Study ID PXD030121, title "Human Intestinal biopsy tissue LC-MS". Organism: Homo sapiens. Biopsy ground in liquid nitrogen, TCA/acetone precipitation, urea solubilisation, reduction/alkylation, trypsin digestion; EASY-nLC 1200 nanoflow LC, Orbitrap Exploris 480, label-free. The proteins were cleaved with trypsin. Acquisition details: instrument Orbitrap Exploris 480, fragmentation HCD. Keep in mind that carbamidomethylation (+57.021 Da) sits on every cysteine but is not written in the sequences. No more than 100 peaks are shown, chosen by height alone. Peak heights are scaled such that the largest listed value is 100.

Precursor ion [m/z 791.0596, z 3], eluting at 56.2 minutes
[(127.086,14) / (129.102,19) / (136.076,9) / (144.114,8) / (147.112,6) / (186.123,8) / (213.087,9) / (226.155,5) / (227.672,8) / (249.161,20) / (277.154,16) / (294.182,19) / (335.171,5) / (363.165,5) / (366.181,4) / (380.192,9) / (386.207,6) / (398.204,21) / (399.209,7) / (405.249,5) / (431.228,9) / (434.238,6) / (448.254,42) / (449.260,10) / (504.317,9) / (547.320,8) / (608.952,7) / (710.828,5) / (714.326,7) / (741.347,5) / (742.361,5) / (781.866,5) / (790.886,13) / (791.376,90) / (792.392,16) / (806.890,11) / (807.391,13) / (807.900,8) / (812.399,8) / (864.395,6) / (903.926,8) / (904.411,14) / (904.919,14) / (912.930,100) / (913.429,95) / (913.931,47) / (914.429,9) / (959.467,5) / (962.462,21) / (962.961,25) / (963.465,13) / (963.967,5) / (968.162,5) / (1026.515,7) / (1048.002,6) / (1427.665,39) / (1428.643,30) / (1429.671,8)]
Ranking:
#1 LYK[+43.0058]VPDGKPENQFAFNGEFK, 0.90
PTMs: carbamylation on K3; Monoisotopic mass: 2370.1644 Da; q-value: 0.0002; Precursor neutral mass: 2370.157 Da; Residues whose order the peaks leave open: L1-Y2, G7-K8, P9-Q12, F15-E18
Peak annotations: y1-H2O = 129.102; Imm-Y = 136.076; y1 = 147.112; GK internal = 186.123; PD internal = 213.087; KP internal = 226.155; a2 = 249.161; b2 = 277.154; y2 = 294.182; YK[+43.0058] internal = 335.171; FAF internal = 366.181; PDGK internal = 398.204; PDGK internal isotope = 399.209; b3-NH3 = 431.228; YK[+43.0058]V internal = 434.238; b3 = 448.254; b3 isotope = 449.260; b4 = 547.320; y12++ = 714.326; y6 = 741.347; b6-NH3 = 742.361; y14++ = 806.890; b14-NH3++ = 807.391; y7 = 812.399; y15++ = 864.395; y16-H2O++ = 903.926; y16-NH3++ = 904.411; y16-NH3++ isotope = 904.919; y16++ = 912.930; y16++ isotope = 913.429; y16++ 2nd isotope = 913.931; y16++ 3rd isotope = 914.429; y8 = 959.467; y17++ = 962.462; y17++ isotope = 962.961; y17++ 2nd isotope = 963.465; y17++ 3rd isotope = 963.967; y18++ = 1048.002; y12 = 1427.665